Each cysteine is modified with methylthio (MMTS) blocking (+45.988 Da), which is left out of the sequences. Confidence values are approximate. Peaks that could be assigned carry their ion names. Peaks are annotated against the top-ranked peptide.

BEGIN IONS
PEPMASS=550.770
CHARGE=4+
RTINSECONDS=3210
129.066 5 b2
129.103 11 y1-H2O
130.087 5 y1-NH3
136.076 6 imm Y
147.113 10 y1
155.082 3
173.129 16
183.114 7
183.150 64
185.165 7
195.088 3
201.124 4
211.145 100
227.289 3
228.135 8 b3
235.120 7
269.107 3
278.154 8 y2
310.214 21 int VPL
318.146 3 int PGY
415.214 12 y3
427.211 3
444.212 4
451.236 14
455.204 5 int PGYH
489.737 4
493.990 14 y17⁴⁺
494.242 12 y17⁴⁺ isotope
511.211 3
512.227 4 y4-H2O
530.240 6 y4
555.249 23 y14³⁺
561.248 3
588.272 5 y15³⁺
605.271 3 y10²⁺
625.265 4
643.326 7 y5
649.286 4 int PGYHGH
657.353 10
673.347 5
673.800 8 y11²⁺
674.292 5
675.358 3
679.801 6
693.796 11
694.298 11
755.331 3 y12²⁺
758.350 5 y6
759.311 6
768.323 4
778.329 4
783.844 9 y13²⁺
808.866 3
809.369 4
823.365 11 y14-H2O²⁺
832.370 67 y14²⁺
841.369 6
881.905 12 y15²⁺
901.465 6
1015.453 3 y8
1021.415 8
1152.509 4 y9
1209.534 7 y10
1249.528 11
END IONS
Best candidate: AGVPLVPGYHGHEQDIDHMK [near certain, 99%]
Formula: C97H146N28O29S | Calculated monoisotopic mass: 2199.0531 Da | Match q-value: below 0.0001 | Specificity: one end was not made by the enzyme | Order not shown by the fragments: A1-G2, P4-L5, E13-Q14

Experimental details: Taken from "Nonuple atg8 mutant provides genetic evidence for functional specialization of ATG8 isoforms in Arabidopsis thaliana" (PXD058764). Species: Arabidopsis thaliana. Seedlings in ½ MS or nitrogen-free ½ MS overnight, 50 µM biotin 1 h; streptavidin pull-down, on-bead trypsin digestion; nanoLC C18 120 min gradient, Orbitrap Exploris 480 DDA with FAIMS (CV −45/−60/−75 V). The sample: strain: Col-0; material: seedlings, 7-day-old; extract: streptavidin pull-down of biotinylated proteins, on-bead trypsin digest. The proteins had been digested by trypsin. The instrument was Orbitrap Exploris 480, and the fragmentation method was HCD.